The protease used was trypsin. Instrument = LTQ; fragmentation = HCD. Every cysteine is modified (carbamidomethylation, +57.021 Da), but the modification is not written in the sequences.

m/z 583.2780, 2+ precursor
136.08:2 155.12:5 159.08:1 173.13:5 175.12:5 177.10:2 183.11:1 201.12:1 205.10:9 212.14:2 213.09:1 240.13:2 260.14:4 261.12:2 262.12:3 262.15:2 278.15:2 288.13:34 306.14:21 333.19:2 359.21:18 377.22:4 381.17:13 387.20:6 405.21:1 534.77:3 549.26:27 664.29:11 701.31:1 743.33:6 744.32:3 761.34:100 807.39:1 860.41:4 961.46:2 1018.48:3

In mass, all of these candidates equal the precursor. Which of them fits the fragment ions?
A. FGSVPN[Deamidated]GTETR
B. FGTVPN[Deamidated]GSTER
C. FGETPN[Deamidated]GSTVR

Answer: B
b and y ions with a match: 6 for A, 11 for B and 4 for C.

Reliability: secure
Ion assignments: b8 at 761.34; b3-H2O at 288.13; y5 at 549.26; b3 at 306.14; y7(2+) at 381.17; y6 at 664.29; b2 at 205.10; b4-H2O at 387.20; b8-H2O at 743.33; y1 at 175.12; internal TV-CO at 173.13; a4 at 377.22; y8 at 860.41; b8-NH3 at 744.32; y10 at 1018.48; a3 at 278.15; a2 at 177.10; y9 at 961.46; internal TV-H2O at 183.11; internal GT at 159.08; b4 at 405.21; internal TV at 201.12; internal PN[Deamidated] at 213.09